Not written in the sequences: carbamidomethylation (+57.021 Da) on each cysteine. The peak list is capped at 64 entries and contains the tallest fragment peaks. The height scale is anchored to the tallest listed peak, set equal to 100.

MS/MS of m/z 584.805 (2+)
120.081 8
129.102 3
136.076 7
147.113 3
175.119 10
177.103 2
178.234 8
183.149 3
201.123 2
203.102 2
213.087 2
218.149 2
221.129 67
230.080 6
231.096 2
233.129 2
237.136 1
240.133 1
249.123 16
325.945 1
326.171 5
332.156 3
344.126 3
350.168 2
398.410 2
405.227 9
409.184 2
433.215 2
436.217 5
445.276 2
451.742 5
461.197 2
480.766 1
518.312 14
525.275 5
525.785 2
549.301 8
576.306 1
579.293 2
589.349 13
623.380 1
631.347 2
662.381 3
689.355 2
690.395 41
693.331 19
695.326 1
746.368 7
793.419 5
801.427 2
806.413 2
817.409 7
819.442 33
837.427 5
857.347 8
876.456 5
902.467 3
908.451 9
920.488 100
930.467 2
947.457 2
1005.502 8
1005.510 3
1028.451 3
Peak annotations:
mz,ion
175.119,y1
405.227,y3
518.312,y4
589.349,y5
690.395,y6
819.442,y7
920.488,y8
249.123,b2
350.168,b3
801.427,y7-H2O
902.467,y8-H2O
451.742,y8-H2O^2
525.275,y9-H2O^2
332.156,b3-H2O
461.197,b4-H2O
746.368,b7-H2O
221.129,a2
203.102,int. TE-CO
213.087,int. TE-H2O
231.096,int. TE
120.081,imm F
Suggested sequence: TFTETAIMVR (confident, 99%)
Modifications: none
Formula: C51H85N13O16S
Bond coverage: 7 of 9
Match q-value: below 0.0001
Protein: Small ribosomal subunit protein mS29 (LOC113496668, A0A7E5VUE2)
Position in protein: 64-73
Order not fixed by the main ion series: T1-F2, M8-V9

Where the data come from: The study's record names Spodoptera frugiperda and Trichoplusia ni. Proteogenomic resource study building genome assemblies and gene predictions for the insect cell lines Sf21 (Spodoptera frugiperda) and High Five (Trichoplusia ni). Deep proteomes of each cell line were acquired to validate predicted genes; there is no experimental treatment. Experimental condition: strain: High Five; material: cells; extract: tryptic peptides, high pH reversed-phase prefractionated; method: MaxQuant Andromeda peak list, HCD FTMS. The proteins had been digested by trypsin. Charge deconvolution was applied to those fragments whose charge was readable.